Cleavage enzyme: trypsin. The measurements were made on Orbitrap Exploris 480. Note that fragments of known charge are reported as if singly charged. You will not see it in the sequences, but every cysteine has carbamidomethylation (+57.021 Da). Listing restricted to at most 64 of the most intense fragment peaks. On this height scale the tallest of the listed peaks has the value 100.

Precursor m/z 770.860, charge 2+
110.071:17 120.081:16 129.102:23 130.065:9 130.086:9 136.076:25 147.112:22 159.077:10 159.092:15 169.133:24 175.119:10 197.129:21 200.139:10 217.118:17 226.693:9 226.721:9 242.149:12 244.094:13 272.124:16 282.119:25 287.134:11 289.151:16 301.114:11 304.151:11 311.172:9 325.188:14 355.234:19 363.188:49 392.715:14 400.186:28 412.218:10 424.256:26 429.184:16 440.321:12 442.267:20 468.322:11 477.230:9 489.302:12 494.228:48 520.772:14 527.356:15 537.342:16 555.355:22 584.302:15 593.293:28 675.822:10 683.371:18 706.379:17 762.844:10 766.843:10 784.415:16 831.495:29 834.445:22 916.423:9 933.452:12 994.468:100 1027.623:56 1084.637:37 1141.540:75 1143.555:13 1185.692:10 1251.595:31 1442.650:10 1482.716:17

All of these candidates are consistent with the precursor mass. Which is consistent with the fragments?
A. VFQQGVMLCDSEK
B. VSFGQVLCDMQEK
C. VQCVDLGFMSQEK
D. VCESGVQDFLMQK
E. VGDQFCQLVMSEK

E (VGDQFCQLVMSEK). b and y ions with a match: 2 for A, 1 for B, 1 for C, 1 for D and 10 for E.

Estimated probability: 0.99
Fragment assignments: y1 at 147.11; y3 at 363.19; y4 at 494.23; y5 at 593.29; y6 at 706.38; y7 at 834.45; y8 at 994.47; y9 at 1141.54; b3 at 272.12; b4 at 400.19; y1-NH3 at 130.09; y10-H2O at 1251.60; a2 at 129.10; GDQ internal at 301.11; imm F at 120.08